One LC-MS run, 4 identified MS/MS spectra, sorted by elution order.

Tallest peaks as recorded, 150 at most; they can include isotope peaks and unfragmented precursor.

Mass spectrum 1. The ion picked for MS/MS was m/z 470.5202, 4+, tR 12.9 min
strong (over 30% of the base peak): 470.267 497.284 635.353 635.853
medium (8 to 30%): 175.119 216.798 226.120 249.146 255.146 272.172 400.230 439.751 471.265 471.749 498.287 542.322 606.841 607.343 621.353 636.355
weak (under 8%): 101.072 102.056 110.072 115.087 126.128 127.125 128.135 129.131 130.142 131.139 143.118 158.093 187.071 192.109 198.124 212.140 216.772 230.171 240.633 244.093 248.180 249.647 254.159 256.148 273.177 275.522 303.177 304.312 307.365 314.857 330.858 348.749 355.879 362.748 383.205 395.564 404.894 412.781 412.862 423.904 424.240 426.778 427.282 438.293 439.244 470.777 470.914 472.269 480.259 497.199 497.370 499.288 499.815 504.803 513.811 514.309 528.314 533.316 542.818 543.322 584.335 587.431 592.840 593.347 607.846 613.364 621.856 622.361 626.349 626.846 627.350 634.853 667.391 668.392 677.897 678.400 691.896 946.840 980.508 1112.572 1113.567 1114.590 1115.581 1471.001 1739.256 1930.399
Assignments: 175.119: y1 +R | 272.172: y2 +P | 400.230: y3 +Q | 497.284: y4 +P | 249.146: y4 2+ | 667.391: y6 +GL | 587.431: b1 +(tmt)-K(tmt) | 362.748: b2 2+ +H | 426.778: b3 2+ +Q | 513.811: b5 2+ +SS | 542.322: b6 2+ +G | 606.841: b7 2+ +E | 404.894: b7 3+ | 635.353: b8 2+ +G | 423.904: b8 3+ | 691.896: b9 2+ +L | 158.093: y1-NH3 | 254.159: y2-H2O | 255.146: y2-NH3 | 383.205: y3-NH3 | 192.109: y3-NH3 2+ | 480.259: y4-NH3 | 240.633: y4-NH3 2+ | 504.803: b5-H2O 2+ | 533.316: b6-H2O 2+ | 626.349: b8-H2O 2+ | 187.071: internal GE | 198.124: internal PQ-CO | 226.120: internal PQ | 244.093: internal GEG | 101.072: Imm-Q | 102.056: Imm-E | 110.072: Imm-H | 230.171: whole tag | 126.128: reporter | 127.125: reporter | 128.135: reporter | 129.131: reporter | 130.142: reporter | 131.139: reporter | 249.647: y4 2+ isotope | 256.148: y2-NH3 isotope | 273.177: y2 isotope | 424.240: b8 3+ isotope | 427.282: b3 2+ isotope | 498.287: y4 isotope | 499.288: y4 2nd isotope | 514.309: b5 2+ isotope | 542.818: b6 2+ isotope | 543.322: b6 2+ 2nd isotope | 607.343: b7 2+ isotope | 607.846: b7 2+ 2nd isotope | 626.846: b8-H2O 2+ isotope | 627.350: b8-H2O 2+ 2nd isotope | 635.853: b8 2+ isotope | 636.355: b8 2+ 2nd isotope | 668.392: y6 isotope
Leading candidate: (tmt)-K(tmt)HQSSGEGLPQPR
Conf.: near certain
Modified residues: a TMT 6/10/11-plex tag on the N-terminus and a TMT 6/10/11-plex tag on K1 | Source protein: Neural proliferation differentiation and control protein 1 (Npdc1, F7EWX9)

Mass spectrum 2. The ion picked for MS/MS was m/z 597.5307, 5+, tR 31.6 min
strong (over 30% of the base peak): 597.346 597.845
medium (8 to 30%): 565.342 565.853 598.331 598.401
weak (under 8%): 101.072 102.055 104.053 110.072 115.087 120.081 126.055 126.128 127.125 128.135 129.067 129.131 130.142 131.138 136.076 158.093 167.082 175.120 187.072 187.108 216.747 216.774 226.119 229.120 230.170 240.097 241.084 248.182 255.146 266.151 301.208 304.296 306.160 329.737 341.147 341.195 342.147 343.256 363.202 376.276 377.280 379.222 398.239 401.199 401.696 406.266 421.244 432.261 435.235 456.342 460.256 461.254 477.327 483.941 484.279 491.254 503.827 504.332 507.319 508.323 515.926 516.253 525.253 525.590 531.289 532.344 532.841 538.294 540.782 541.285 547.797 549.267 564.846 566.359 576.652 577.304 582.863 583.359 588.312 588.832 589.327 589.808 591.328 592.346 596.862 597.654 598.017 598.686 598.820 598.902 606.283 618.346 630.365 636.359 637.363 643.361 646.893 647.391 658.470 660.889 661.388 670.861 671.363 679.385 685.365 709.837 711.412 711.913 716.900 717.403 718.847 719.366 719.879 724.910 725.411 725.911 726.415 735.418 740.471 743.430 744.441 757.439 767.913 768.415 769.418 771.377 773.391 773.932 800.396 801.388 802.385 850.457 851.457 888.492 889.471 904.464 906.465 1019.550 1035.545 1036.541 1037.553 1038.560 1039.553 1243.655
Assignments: 376.276: y1 +K(tmt) | 507.319: y2 +M | 636.359: y3 +E | 850.457: y5 +DV | 538.294: y7 2+ +PQ | 1243.655: y9 +PA | 670.861: y10 2+ +P | 767.913: y12 2+ +PP | 301.208: b1 +(tmt)-A | 658.470: b2 +K(tmt) | 329.737: b2 2+ | 503.827: b6 2+ | 532.344: b7 2+ +G | 660.889: b9 2+ +EQ | 725.411: b10 2+ +E | 773.932: b11 2+ +P | 618.346: y3-H2O | 716.900: b10-NH3 2+ | 266.151: internal PPA | 341.147: internal PQD | 363.202: internal PPPA | 460.256: internal PPPPA | 588.312: internal PPPAPQ | 101.072: Imm-Q | 102.055: Imm-E | 104.053: Imm-M | 230.170: whole tag | 126.128: reporter | 127.125: reporter | 128.135: reporter | 129.131: reporter | 130.142: reporter | 131.138: reporter | 342.147: internal PQD isotope | 377.280: y1 isotope | 504.332: b6 2+ isotope | 508.323: y2 isotope | 532.841: b7 2+ isotope | 637.363: y3 isotope | 661.388: b9 2+ isotope | 671.363: y10 2+ isotope | 717.403: b10-NH3 2+ isotope | 725.911: b10 2+ isotope | 726.415: b10 2+ 2nd isotope | 768.415: y12 2+ isotope | 851.457: y5 isotope
Leading candidate: (tmt)-AK(tmt)PPPGGEQEPPPPAPQDVEMK(tmt)
Conf.: near certain
Modified residues: a TMT 6/10/11-plex tag on the N-terminus, a TMT 6/10/11-plex tag on K2 and a TMT 6/10/11-plex tag on K22 | Source protein: 26S proteasome non-ATPase regulatory subunit 3 (Psmd3, A6HIT6)

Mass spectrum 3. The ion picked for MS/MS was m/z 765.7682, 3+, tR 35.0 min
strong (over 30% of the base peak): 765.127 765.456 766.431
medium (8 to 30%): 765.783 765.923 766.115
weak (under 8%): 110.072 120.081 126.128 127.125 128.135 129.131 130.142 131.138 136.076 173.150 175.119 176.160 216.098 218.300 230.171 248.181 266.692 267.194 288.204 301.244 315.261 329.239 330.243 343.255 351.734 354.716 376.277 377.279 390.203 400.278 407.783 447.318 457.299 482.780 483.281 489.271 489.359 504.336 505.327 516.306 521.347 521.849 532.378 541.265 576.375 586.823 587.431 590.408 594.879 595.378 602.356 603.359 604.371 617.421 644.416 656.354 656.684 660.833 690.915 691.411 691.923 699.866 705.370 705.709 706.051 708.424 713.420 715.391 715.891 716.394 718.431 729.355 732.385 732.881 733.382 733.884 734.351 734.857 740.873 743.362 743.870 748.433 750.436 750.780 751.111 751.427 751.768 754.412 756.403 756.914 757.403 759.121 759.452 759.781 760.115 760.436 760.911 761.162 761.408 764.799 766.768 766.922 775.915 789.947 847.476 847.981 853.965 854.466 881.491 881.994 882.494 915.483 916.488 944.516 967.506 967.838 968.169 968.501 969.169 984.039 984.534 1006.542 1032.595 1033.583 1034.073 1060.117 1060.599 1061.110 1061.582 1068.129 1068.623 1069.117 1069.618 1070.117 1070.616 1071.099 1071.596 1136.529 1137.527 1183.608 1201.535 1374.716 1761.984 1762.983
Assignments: 376.277: y1 +K(tmt) | 447.318: y2 +A | 690.915: y10 2+ | 748.433: y11 2+ +D | 847.476: y13 2+ +PT | 390.203: b1 +(tmt)-C(cam) | 489.271: b2 +V | 602.356: b3 +I | 915.483: b6 +PTD | 586.823: b8 2+ +TR | 699.866: b10 2+ +PE | 756.403: b11 2+ +L | 789.947: y12-H2O 2+ | 110.072: Imm-H | 230.171: whole tag | 126.128: reporter | 127.125: reporter | 128.135: reporter | 129.131: reporter | 130.142: reporter | 131.138: reporter | 377.279: y1 isotope | 603.359: b3 isotope | 691.411: y10 2+ isotope | 847.981: y13 2+ isotope | 916.488: b6 isotope
Leading candidate: (tmt)-C(cam)VIPTDTRPELSHLAK(tmt)
Conf.: near certain
Modified residues: a TMT 6/10/11-plex tag on the N-terminus, carbamidomethylation on C1 and a TMT 6/10/11-plex tag on K16 | Source protein: von Willebrand factor A domain-containing protein 5A (Vwa5al1, D4A1U8)

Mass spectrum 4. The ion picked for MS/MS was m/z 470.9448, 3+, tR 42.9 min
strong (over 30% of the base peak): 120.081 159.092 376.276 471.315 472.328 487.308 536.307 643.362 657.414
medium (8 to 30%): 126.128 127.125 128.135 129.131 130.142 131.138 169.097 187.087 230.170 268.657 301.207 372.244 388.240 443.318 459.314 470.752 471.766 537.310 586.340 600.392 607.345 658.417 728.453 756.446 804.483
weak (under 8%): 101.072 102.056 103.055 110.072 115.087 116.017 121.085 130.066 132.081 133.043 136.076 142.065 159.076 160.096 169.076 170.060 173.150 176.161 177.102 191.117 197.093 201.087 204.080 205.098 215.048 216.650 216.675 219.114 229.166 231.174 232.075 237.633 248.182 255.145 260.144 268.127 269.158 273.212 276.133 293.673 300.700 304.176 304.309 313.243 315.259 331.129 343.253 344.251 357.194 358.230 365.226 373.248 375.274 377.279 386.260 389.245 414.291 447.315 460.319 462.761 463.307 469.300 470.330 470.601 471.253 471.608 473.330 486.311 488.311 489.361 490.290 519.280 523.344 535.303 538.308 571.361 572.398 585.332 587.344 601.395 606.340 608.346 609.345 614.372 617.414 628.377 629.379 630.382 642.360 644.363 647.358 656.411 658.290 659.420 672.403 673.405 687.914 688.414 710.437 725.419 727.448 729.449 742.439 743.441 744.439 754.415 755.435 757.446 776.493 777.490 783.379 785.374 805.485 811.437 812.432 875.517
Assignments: 376.276: y1 +K(tmt) | 536.307: y2 +C(cam) | 268.657: y2 2+ | 607.345: y3 +A | 304.176: y3 2+ | 754.415: y4 +F | 811.437: y5 +G | 462.761: y6 2+ +L | 301.207: b1 +(tmt)-A | 388.240: b2 +S | 487.308: b3 +V | 600.392: b4 +L | 657.414: b5 +G | 804.483: b6 +F | 875.517: b7 +A | 519.280: y2-NH3 | 260.144: y2-NH3 2+ | 469.300: b3-H2O | 273.212: a1 | 459.314: a3 | 572.398: a4 | 177.102: internal GF-CO | 191.117: internal FA-CO | 204.080: internal AC(cam)-CO | 205.098: internal GF | 219.114: internal FA | 232.075: internal AC(cam) | 276.133: internal GFA | 120.081: Imm-F | 133.043: Imm-C(cam) | 230.170: whole tag | 126.128: reporter | 127.125: reporter | 128.135: reporter | 129.131: reporter | 130.142: reporter | 131.138: reporter | 121.085: Imm-F isotope | 231.174: whole tag isotope | 269.158: y2 2+ isotope | 377.279: y1 isotope | 389.245: b2 isotope | 460.319: a3 isotope | 488.311: b3 isotope | 537.310: y2 isotope | 601.395: b4 isotope | 608.346: y3 isotope | 609.345: y3 2nd isotope | 658.417: b5 isotope | 659.420: b5 2nd isotope | 805.485: b6 isotope
Leading candidate: (tmt)-ASVLGFAC(cam)K(tmt)
Conf.: near certain
Modified residues: a TMT 6/10/11-plex tag on the N-terminus, carbamidomethylation on C8 and a TMT 6/10/11-plex tag on K9 | Source protein: Glutamyl aminopeptidase (Enpep, P50123)

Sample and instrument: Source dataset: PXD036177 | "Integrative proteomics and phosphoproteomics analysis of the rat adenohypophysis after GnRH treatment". The sample originates from Rattus norvegicus. Sample conditions: material: adenohypophysis; multiplexed conditions: negative control and GnRH (gonadorelin) treated. Proteins were cut into peptides with trypsin. Note that the data were acquired on Q Exactive HF with HCD fragmentation.